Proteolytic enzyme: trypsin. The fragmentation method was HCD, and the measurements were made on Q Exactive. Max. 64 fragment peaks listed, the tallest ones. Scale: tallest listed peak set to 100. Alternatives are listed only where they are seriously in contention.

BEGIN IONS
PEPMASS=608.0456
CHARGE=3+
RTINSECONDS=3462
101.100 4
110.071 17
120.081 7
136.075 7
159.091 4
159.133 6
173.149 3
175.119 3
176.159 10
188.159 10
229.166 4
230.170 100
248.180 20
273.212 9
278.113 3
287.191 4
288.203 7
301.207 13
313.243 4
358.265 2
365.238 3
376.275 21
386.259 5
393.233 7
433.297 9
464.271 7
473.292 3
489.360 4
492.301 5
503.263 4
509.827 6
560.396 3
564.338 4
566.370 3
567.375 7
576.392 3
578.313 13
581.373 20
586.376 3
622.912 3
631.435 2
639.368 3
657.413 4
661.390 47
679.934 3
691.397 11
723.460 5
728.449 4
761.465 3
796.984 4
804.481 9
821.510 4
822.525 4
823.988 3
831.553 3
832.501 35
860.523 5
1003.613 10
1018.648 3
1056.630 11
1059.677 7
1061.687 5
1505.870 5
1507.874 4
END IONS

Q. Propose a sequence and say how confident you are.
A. (+229.16)-AYNLLK(+229.16)PMGK(+229.16)
Conf.: 99%

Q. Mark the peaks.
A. 136.075 = Y immonium | 230.170 = intact tag | 273.212 = a1 | 301.207 = b1 | 358.265 = y1-H2O | 376.275 = y1 | 433.297 = y2 | 464.271 = b2 | 509.827 = y5²⁺ | 564.338 = y3 | 566.370 = y6²⁺ | 578.313 = b3 | 581.373 = b6²⁺ | 622.912 = y7²⁺ | 661.390 = y4 | 679.934 = y8²⁺ | 691.397 = b4 | 761.465 = y9²⁺ | 804.481 = b5 | 1018.648 = y5

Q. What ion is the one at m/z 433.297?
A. The peak at m/z 433.297 belongs to y2, i.e. the last 2 residues (GK), charge 1+.

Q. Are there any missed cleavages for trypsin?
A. None present.

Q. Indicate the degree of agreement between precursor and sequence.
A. A theoretical m/z of 608.0458 puts the error at -0.3 ppm.

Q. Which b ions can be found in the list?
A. b1, b2, b3, b4, b5 and b6.